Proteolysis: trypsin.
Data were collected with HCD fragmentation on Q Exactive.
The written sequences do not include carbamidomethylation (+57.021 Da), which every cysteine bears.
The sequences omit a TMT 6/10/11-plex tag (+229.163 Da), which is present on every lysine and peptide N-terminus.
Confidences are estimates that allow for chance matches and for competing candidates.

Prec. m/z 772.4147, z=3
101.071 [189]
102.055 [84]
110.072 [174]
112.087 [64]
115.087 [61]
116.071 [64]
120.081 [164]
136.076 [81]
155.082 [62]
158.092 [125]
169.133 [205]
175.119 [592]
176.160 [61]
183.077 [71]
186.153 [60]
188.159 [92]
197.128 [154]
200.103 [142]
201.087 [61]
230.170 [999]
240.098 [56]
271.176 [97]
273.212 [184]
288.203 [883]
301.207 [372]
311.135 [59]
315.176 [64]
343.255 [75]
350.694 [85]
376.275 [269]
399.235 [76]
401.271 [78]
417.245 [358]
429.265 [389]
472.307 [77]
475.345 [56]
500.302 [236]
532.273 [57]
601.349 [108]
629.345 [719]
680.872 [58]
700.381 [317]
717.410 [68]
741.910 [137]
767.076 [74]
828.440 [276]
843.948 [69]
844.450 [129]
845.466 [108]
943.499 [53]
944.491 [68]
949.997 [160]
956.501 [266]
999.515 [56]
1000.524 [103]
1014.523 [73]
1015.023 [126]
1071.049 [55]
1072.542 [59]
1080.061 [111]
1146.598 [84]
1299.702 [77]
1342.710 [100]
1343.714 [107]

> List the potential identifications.
AQAEAQQPVFNTLRDELR (secure, 99%)

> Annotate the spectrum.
{"immonium Q": 101.071, "immonium E": 102.055, "immonium R-NH3": 112.087, "immonium F": 120.081, "y1-NH3": 158.092, "int. PV-CO": 169.133, "y1": 175.119, "int. AE-H2O": 183.077, "int. PV": 197.128, "int. QA": 200.103, "int. AE": 201.087, "cleaved tag": 230.170, "y2-NH3": 271.176, "a1": 273.212, "y2": 288.203, "b1": 301.207, "y3-H2O": 399.235, "a2": 401.271, "y3": 417.245, "b2": 429.265, "a3": 472.307, "b3": 500.302, "y4": 532.273, "a4": 601.349, "b4": 629.345, "b5": 700.381, "b6": 828.440, "y14(2+)": 843.948, "y14(2+) iso1": 844.450, "b15(2+)": 949.997, "b7": 956.501, "y8-NH3": 999.515, "b16(2+)": 1014.523, "b16(2+) iso1": 1015.023, "y9-NH3": 1146.598, "y11-NH3": 1342.710, "y11-NH3 iso1": 1343.714}

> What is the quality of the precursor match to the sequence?
-0.4 ppm, based on a calculated m/z of 772.4150.

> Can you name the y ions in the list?
y1, y2, y3, y4 and y14.

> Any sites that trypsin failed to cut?
1 missed: after R14.